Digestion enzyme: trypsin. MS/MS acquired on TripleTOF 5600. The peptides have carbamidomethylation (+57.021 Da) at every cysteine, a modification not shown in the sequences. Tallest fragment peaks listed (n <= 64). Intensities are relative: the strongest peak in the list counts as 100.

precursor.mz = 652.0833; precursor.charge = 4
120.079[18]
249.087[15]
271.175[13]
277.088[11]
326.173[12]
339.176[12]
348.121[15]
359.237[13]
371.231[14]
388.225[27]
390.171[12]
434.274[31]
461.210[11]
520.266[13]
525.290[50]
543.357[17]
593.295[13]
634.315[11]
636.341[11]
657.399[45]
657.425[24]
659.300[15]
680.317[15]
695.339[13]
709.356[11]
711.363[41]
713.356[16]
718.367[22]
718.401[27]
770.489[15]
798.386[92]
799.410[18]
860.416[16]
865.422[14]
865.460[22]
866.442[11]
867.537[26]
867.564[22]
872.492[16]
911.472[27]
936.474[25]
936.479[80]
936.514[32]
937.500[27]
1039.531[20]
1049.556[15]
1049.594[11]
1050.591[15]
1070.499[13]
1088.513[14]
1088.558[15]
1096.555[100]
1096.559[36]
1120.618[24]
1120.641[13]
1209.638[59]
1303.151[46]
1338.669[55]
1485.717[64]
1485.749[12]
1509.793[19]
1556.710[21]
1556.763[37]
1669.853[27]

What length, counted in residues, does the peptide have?
Peptide length = 25 residues.

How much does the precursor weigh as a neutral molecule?
The m/z less the proton mass (1.00728), all multiplied by 4, is 2604.304 Da.

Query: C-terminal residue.
Arginine, written R.

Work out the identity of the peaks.
388.225 = y4; 525.290 = y5; 711.363 = y7; 798.386 = y8; 911.472 = y9; 1039.531 = y11; 520.266 = y11(2+); 1096.555 = y12; 1209.638 = y13; 1338.669 = y14; 1485.717 = y15; 1556.763 = y16; 1669.853 = y17; 718.367 = b6; 865.460 = b7; 936.479 = b8; 1049.556 = b9; 1120.618 = b10; 634.315 = b11(2+); 1509.793 = b13; 872.492 = b8-CH4SO; 277.088 = internal M[Oxidation]E; 348.121 = internal AM[Oxidation]E; 390.171 = internal M[Oxidation]EL; 461.210 = internal LAM[Oxidation]E; 120.079 = imm. F

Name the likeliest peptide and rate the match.
KLM[Oxidation]TDIFALAM[Oxidation]ELGGAISGEHGVGR - confident, 99%

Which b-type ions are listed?
b6, b7, b8, b9, b10, b11 and b13.

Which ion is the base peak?
m/z 1096.555 is due to y12, that is, the last 12 residues (GGAISGEHGVGR), charge 1+.

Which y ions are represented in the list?
y4, y5, y7, y8, y9, y11, y12, y13, y14, y15, y16 and y17.